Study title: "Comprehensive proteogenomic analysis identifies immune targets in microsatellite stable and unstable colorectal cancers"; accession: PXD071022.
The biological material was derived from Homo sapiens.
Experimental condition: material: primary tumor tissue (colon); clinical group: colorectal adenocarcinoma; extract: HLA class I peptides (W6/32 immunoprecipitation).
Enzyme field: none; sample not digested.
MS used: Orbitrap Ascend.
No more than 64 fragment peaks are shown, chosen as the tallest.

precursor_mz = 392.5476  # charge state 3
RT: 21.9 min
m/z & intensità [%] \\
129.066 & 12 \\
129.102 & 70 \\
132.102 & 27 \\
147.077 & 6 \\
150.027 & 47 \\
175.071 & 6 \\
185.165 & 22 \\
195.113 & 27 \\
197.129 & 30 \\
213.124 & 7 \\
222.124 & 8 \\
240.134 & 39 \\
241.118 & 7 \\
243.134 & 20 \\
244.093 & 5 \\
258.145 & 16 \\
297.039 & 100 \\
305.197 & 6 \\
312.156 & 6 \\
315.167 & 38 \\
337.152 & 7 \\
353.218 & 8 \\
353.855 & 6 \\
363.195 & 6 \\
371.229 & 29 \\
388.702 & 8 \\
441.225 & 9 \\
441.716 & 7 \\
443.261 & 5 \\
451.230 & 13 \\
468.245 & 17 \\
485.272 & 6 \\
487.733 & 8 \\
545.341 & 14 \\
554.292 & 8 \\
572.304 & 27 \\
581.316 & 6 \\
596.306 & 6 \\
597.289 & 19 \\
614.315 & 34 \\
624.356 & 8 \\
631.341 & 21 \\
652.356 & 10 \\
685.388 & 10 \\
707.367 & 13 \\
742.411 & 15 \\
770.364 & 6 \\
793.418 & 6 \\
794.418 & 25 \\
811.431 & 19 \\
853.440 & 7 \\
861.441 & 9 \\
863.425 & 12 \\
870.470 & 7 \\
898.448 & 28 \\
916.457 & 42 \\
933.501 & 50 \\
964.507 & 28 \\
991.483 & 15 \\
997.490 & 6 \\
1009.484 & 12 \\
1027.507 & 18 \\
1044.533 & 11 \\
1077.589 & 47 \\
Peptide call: KEINEKSSQL
Confidence: confident, 99%
PTMs: none
Theoretical neutral mass: 1174.6194 Da
Error: +1.4 ppm
Backbone bonds with an ion: 6 of 9
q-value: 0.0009
From protein: Deoxynucleotidyltransferase terminal-interacting protein 2 (DNTTIP2, Q5QJE6)
Location: 311-320
Observed mass: 1174.621 Da
Stretches of unproven order: K1-E2, S7-Q9
Fragment assignments:
132.10  y1+
258.15  b2+
371.23  b3+
485.27  b4+
614.32  b5+
742.41  b6+
1044.53  b9+
243.13  y2-NH3+
451.23  y8-NH3++
240.13  b2-H2O+
241.12  b2-NH3+
353.22  b3-H2O+
468.25  b4-NH3+
596.31  b5-H2O+
597.29  b5-NH3+
363.20  b6-NH3++
811.43  b7-H2O+
1027.51  b9-NH3+